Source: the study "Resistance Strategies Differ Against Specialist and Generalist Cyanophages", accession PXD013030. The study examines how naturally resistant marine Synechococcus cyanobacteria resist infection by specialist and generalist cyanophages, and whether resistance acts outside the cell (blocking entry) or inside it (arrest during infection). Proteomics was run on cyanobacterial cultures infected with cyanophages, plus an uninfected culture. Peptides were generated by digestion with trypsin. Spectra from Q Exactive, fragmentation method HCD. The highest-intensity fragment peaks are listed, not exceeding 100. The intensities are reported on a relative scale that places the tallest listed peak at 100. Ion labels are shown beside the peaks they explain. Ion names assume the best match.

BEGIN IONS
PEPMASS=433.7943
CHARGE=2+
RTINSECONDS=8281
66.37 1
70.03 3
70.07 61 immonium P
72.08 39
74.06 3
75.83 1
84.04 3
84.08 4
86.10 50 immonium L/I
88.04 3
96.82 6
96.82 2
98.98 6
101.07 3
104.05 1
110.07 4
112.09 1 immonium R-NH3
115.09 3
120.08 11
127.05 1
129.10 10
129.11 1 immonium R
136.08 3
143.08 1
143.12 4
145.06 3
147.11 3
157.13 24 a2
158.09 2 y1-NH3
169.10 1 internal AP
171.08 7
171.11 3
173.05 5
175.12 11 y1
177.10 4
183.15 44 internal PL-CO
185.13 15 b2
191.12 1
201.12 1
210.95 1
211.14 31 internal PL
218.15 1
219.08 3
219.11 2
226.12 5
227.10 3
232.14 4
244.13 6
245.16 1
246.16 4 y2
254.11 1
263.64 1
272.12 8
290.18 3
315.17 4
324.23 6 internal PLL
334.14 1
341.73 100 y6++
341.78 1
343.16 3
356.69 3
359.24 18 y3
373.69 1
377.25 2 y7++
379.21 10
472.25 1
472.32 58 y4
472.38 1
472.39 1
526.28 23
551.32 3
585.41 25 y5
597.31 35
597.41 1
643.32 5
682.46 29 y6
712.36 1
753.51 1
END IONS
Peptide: LAPLLLAR
Conf.: confident, 99%
Calculated monoisotopic mass: 865.5749 Da | Backbone bonds with an ion: 7 of 7 | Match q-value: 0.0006 | Neutral mass: 865.574 Da | Termini: one end was not made by the enzyme